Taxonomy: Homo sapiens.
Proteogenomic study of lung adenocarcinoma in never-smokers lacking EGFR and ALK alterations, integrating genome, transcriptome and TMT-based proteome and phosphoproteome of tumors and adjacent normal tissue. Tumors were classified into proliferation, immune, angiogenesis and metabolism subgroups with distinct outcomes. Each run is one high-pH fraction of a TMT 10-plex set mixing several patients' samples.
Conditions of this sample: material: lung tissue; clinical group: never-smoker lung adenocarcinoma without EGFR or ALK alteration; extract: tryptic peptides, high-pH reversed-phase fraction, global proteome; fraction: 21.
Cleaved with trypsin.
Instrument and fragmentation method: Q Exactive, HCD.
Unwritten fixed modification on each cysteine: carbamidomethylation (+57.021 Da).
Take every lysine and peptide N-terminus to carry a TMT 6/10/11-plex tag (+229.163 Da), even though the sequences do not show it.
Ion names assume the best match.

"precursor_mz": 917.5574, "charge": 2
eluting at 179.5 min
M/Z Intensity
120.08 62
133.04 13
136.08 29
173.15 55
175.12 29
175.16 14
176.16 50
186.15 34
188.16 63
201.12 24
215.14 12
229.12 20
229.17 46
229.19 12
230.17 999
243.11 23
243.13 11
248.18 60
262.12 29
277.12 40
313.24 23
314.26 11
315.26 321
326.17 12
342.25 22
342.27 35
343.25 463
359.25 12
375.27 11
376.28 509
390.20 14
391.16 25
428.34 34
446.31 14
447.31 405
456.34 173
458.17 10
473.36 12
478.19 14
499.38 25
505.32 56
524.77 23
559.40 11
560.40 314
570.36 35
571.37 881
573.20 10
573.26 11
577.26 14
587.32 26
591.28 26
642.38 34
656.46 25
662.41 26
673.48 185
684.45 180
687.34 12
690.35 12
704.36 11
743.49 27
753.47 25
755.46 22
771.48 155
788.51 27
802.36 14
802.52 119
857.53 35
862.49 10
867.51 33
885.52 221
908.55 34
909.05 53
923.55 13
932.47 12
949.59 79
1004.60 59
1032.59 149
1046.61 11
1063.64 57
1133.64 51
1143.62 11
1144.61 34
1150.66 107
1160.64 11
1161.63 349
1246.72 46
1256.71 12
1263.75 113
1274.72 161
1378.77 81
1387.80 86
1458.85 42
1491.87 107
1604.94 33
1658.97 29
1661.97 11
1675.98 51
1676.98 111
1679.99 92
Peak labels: [(120.08, "Imm-F"), (201.12, "internal LS"), (215.14, "internal EI-CO"), (229.12, "internal LD"), (230.17, "tag ion"), (243.13, "internal EI"), (262.12, "internal NF"), (277.12, "internal FE"), (315.26, "a1"), (343.25, "b1"), (359.25, "y1-NH3"), (376.28, "y1"), (390.20, "internal FEI"), (391.16, "internal NFE"), (428.34, "a2"), (447.31, "y2"), (456.34, "b2"), (478.19, "internal SNFE"), (560.40, "y3"), (571.37, "b3"), (656.46, "y4-NH3"), (673.48, "y4"), (684.45, "b4"), (743.49, "a5"), (753.47, "b5-H2O"), (771.48, "b5"), (802.52, "y5"), (857.53, "a6"), (867.51, "b6-H2O"), (885.52, "b6"), (908.55, "parent-H2O 2+"), (909.05, "parent-NH3 2+"), (949.59, "y6"), (1004.60, "a7"), (1032.59, "b7"), (1046.61, "y7-NH3"), (1063.64, "y7"), (1133.64, "y8-NH3"), (1143.62, "b8-H2O"), (1144.61, "b8-NH3"), (1150.66, "y8"), (1161.63, "b8"), (1246.72, "y9-NH3"), (1256.71, "b9-H2O"), (1263.75, "y9"), (1274.72, "b9"), (1378.77, "y10"), (1387.80, "b10"), (1458.85, "b11"), (1491.87, "y11")]
Top candidate: ILDLSNFEILAK, confident
PTMs: only the fixed ones
Molecular formula: C80[13C]8H146N16[15N]2O23
Explained intensity: 84%
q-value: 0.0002
Measured neutral mass: 1833.100 Da
Order not fixed by the main ion series: none